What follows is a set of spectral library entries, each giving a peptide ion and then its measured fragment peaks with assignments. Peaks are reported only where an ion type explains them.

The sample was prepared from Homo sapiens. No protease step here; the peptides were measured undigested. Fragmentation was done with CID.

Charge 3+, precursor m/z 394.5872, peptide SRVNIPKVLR
158.093 10 y1-NH3
175.119 74 y1
214.119 12 internal VN
226.155 182 internal PK
227.114 42 b2-NH3
229.129 29 b4(2+)
244.140 32 b2
249.674 11 y4-NH3(2+)
258.186 28 y4(2+)
271.177 13 y2-NH3
277.159 16 b5-NH3(2+)
285.672 13 b5(2+)
288.203 141 y2
298.200 29 y5-NH3(2+)
306.714 999 y5(2+)
325.224 15 internal PKV
334.199 26 b6(2+)
343.210 29 b3
363.256 16 y6(2+)
387.272 608 y3
388.583 38 p-H2O(3+)
388.913 125 p-NH3(3+)
438.308 17 internal IPKV
438.775 46 b8-H2O(2+)
440.226 15 b4-NH3
447.780 65 b8(2+)
457.252 736 b4
469.813 81 y8(2+)
498.342 15 y4-NH3
504.326 15 b9(2+)
515.367 368 y4
539.348 11 y9-NH3(2+)
542.342 310 a5
553.308 21 b5-NH3
570.336 619 b5
595.393 25 y5-NH3
612.420 642 y5
Conf.: 0.99